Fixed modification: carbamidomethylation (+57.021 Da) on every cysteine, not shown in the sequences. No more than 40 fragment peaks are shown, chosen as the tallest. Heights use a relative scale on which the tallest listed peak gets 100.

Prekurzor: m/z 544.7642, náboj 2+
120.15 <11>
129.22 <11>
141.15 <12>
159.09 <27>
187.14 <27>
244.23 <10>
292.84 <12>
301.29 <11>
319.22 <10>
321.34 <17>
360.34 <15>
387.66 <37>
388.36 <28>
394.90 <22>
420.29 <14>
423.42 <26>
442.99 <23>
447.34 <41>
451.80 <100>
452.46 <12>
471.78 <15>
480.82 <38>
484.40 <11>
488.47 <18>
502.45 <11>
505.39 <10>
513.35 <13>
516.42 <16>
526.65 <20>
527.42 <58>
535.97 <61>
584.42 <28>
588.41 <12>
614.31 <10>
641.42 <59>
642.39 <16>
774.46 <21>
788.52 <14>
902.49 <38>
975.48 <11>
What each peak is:
360.34 y3
447.34 y4
584.42 y5
292.84 y5 2+
641.42 y6
321.34 y6 2+
788.52 y7
394.90 y7 2+
423.42 y8 2+
902.49 y9
451.80 y9 2+
516.42 y10 2+
187.14 b2
244.23 b3
301.29 b4
505.39 b6
642.39 b7
471.78 b10 2+
129.22 y1-H2O
442.99 y9-H2O 2+
159.09 a2
420.29 a5
614.31 a7
535.97 parent-H2O 2+
120.15 imm. F
Proposed sequence: GEGGFGHSGRK - very high, 99%
Formula: C45H69N17O15; Monoisotopic mass: 1087.5159 Da; Explained intensity: 67%; Bond coverage: 9 of 10

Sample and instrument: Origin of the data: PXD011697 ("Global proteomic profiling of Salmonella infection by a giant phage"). Recorded for this sample: organism: Salmonella enterica serovar Typhimurium; material: cells; medium: M9CA medium with glucose. Protease: trypsin. Instrument of acquisition: Orbitrap Fusion Lumos. Expect fragment mass errors of up to 0.5 m/z.